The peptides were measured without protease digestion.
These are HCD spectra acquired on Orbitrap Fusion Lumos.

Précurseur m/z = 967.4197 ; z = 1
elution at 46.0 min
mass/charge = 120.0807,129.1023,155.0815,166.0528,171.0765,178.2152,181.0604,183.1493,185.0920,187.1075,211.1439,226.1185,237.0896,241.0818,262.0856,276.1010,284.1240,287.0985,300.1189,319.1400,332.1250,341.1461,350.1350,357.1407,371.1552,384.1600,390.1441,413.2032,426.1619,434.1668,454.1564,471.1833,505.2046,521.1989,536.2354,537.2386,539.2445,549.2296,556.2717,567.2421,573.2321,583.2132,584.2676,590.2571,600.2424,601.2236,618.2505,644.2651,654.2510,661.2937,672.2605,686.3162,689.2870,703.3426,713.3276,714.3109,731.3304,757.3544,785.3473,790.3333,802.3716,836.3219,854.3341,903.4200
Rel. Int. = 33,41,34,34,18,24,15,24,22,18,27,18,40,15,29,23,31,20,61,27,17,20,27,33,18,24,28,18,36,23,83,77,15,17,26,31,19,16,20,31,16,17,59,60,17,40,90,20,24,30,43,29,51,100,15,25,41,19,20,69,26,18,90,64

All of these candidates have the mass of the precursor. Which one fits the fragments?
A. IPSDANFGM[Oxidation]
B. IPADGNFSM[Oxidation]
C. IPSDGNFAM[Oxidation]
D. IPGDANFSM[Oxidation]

C, that is, IPSDGNFAM[Oxidation]. Count the b and y ions that match: 5 for A, 4 for B, 9 for C and 4 for D.

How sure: near certain
Annotated peaks: a7 (703.3426); y8 (854.3341); int. PSDGNF (618.2505); int. PSDGN (471.1833); y8-CH4SO (790.3333); prec-CH4SO (903.4200); int. PSD (300.1189); b6 (584.2676); b7 (731.3304); y2 (237.0896); y1 (166.0528); int. PSDG (357.1407); imm(F) (120.0807); b6-NH3 (567.2421); int. GNF (319.1400); b2 (211.1439); b8 (802.3716); b7-NH3 (714.3109); a2 (183.1493); y3 (384.1600); int. DGNF (434.1668); b8-NH3 (785.3473); int. DGN (287.0985); a6 (556.2717); y8-H2O (836.3219); b4 (413.2032); b7-H2O (713.3276)